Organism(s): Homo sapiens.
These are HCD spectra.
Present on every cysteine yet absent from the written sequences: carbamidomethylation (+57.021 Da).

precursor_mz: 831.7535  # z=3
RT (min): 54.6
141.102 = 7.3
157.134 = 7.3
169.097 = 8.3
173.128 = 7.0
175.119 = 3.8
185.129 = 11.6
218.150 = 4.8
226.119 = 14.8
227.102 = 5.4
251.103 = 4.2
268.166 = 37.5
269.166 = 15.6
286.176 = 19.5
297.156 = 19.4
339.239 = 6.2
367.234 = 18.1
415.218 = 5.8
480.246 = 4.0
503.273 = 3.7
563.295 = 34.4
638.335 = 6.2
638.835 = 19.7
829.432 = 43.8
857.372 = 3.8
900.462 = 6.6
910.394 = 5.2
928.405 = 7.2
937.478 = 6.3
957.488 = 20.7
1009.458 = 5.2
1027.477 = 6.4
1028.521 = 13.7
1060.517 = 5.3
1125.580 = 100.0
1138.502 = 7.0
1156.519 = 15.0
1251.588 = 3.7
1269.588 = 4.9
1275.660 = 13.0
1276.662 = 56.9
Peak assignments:
175.119: y1 +R
503.273: y4 +AAW
829.432: y7 +PTQ
415.218: y7 2+
900.462: y8 +A
957.488: y9 +G
1028.521: y10 +A
1125.580: y11 +P
563.295: y11 2+
857.372: b8
928.405: b9 +A
1027.477: b10 +V
1156.519: b11 +E
1269.588: b12 +L
910.394: b9-H2O
1009.458: b10-H2O
1138.502: b11-H2O
1251.588: b12-H2O
141.102: internal-PA-CO
169.097: internal-PA
226.119: internal-PAG
268.166: internal-VPA
297.156: internal-PAGA
Shortlist:
1) ATGSFTYEAVELVPAGAPTQAAWR: 99%
Modified residues: none; Chemical formula: C113H169N29O35; Matched intensity: 64%; Observed mass: 2492.239 Da